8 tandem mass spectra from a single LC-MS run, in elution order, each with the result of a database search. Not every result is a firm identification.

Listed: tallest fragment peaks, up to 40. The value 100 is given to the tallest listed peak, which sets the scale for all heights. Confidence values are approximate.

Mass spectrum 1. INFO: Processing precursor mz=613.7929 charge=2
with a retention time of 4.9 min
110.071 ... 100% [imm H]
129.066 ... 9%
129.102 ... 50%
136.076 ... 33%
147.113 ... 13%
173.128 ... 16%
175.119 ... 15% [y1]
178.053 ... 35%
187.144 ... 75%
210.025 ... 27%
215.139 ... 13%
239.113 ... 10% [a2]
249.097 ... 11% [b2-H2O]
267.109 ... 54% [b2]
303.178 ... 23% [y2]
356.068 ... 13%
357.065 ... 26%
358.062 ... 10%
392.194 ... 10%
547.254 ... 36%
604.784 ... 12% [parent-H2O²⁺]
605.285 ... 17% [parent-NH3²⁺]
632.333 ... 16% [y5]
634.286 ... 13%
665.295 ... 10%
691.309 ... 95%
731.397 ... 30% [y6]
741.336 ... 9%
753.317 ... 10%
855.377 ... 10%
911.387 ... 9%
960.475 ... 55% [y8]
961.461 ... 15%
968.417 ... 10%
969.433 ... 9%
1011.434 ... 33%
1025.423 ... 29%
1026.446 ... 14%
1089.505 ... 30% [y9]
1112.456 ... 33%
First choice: HENDVSIEQR
Conf.: fairly high, 90%
Other candidates: none close
PTMs: none
Share of listed intensity explained: 36%
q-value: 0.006

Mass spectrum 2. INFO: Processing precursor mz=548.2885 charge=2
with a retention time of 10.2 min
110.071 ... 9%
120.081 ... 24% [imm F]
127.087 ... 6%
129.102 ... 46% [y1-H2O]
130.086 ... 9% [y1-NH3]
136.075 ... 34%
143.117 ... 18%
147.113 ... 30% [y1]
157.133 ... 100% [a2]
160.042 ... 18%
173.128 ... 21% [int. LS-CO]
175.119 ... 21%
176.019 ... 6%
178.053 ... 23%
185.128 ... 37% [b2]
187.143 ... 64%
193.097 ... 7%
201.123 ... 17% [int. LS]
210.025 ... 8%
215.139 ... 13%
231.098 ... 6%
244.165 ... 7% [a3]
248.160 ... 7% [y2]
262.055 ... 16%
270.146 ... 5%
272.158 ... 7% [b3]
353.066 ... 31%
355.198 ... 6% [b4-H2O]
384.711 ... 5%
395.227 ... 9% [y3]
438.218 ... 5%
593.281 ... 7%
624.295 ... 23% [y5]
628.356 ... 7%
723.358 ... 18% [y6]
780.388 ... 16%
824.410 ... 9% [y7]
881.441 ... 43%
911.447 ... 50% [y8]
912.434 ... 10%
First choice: ALSTVNDFTK
Conf.: high, 98%
Other candidates: none close
PTMs: none
Share of listed intensity explained: 53%
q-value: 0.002

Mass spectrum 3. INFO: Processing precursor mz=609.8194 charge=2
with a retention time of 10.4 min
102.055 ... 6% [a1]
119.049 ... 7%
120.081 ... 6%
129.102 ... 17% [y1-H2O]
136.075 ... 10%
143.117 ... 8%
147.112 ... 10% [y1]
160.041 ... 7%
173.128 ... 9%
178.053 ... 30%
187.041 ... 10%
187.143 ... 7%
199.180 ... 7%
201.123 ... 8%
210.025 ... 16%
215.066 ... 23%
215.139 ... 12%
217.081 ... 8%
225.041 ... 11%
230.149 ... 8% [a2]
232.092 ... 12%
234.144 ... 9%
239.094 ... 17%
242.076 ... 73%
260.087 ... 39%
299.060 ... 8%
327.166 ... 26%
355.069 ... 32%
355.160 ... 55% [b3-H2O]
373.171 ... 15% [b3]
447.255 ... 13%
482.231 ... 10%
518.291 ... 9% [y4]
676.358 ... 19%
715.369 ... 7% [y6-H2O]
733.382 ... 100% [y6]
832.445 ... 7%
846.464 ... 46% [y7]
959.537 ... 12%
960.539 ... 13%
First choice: EKDIQSNEKK
Conf.: medium, 75%
Other candidates: none close

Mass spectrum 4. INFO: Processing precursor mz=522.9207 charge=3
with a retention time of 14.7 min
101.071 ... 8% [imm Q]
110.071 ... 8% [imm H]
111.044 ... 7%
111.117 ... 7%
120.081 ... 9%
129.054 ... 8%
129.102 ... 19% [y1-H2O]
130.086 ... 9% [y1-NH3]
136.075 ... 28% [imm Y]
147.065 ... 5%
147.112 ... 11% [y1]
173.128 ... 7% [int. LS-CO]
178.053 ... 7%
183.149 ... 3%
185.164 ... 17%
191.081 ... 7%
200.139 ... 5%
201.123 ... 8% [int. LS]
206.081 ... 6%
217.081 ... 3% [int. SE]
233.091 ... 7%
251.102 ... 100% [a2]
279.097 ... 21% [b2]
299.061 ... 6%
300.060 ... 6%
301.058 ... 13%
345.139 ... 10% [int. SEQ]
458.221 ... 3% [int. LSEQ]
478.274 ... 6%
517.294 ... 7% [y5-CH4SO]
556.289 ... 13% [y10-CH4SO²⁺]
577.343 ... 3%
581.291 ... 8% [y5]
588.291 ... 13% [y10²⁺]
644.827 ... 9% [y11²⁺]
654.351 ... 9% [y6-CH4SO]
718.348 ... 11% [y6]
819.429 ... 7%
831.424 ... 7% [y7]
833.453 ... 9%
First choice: DYLSEQIHSLSM(ox)K
Conf.: fairly high, 95%
Other candidates: none close
PTMs: oxidation on M12
Share of listed intensity explained: 69%
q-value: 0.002

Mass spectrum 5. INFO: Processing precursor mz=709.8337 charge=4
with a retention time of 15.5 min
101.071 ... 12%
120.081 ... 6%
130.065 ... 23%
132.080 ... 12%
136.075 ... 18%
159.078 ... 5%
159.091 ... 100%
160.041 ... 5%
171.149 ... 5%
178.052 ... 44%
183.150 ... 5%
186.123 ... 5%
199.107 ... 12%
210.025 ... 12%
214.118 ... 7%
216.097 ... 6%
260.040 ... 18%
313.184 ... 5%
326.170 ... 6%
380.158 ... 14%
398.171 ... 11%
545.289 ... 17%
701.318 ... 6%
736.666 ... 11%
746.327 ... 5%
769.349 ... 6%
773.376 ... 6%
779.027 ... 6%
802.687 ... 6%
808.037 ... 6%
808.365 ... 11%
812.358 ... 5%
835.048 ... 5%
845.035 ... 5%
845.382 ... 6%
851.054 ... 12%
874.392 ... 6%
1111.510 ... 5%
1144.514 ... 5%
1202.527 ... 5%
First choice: none found

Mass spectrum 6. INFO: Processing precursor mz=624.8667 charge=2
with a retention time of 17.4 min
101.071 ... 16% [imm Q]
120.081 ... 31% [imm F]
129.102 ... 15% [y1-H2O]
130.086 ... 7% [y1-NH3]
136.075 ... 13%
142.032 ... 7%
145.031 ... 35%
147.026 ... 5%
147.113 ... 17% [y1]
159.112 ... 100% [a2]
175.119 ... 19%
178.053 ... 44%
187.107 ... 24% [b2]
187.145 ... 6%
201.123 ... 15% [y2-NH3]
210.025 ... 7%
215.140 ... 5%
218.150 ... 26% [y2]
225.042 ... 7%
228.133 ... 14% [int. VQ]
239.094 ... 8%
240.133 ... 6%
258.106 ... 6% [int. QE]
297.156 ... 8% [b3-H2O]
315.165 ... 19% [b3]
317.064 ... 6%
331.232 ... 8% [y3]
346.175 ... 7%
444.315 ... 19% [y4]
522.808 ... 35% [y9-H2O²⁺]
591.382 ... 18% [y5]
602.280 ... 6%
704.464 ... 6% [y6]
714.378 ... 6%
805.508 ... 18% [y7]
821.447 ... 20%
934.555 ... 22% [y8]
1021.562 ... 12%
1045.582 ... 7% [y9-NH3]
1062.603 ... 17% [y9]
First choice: SVQETLFLIAK
Conf.: fairly high, 90%
Other candidates: none close
PTMs: none
Share of listed intensity explained: 67%
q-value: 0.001

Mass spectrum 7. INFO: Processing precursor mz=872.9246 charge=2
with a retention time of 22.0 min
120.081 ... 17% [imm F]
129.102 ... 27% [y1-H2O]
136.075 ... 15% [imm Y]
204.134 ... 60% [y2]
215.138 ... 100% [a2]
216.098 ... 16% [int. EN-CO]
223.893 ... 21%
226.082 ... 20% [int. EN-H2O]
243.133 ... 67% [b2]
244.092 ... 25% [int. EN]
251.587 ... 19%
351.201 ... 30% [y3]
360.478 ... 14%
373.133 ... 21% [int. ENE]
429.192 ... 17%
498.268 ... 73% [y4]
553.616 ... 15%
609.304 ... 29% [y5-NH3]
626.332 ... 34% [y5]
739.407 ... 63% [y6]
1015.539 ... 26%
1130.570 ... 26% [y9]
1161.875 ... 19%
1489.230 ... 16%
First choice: IENEEDYLIQFFGK
Conf.: high, 99%
Other candidates: none close
PTMs: none
Share of listed intensity explained: 81%
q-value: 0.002

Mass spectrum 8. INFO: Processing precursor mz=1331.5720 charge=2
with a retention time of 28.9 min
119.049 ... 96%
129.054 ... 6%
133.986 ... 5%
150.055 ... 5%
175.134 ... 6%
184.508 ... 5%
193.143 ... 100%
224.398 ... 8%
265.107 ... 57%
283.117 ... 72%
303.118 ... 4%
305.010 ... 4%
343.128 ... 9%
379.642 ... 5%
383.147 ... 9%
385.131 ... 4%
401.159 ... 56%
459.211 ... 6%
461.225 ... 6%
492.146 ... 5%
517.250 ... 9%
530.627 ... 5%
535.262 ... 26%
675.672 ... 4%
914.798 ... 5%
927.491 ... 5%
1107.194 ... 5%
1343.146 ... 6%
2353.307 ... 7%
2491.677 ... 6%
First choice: unknown

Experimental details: Species listed for the study: Dictyostelium discoideum and Salmonella enterica subsp. enterica serovar Typhimurium str. 14028S. Conditions of this sample: fraction: gel slice 1. The peptides result from digestion with trypsin. Precursors were fragmented using HCD; instrument: Q Exactive.